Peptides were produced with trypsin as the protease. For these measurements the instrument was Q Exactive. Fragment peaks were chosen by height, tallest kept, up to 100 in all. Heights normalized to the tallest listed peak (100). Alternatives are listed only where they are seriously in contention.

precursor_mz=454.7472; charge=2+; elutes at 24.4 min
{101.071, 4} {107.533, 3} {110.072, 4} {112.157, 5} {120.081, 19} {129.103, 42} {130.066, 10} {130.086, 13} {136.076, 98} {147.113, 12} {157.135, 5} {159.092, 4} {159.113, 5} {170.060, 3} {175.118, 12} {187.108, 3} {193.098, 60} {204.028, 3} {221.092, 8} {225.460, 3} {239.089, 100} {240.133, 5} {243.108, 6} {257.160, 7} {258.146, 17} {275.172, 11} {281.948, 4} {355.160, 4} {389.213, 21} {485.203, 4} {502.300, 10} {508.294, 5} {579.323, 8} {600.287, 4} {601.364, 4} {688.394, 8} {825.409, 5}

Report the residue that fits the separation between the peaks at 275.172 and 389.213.
Gap 114.041: asparagine (N), residue mass 114.043.

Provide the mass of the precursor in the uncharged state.
907.480 Da. Working: subtract the proton mass 1.00728 from the m/z, then multiply by 2.

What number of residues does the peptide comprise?
Residue count: 8.

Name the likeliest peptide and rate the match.
1) GYSVINQK - 99%

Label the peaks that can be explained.
* 101.071 = immonium Q
* 129.103 = y1-H2O
* 130.086 = y1-NH3
* 136.076 = immonium Y
* 147.113 = y1
* 159.113 = internal SV-CO
* 187.108 = internal SV
* 193.098 = a2
* 221.092 = b2
* 243.108 = internal NQ
* 257.160 = y2-H2O
* 258.146 = y2-NH3
* 275.172 = y2
* 389.213 = y3
* 502.300 = y4
* 601.364 = y5
* 688.394 = y6

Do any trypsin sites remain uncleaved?
Missed sites: 0.

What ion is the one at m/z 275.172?
m/z 275.172 corresponds to y2, i.e. the last 2 residues (QK), charge 1+.

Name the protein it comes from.
CTP synthase (pyrG, S5ZJN6, Treponema pedis), residues 46 to 53.

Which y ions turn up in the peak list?
y1, y2, y3, y4, y5 and y6.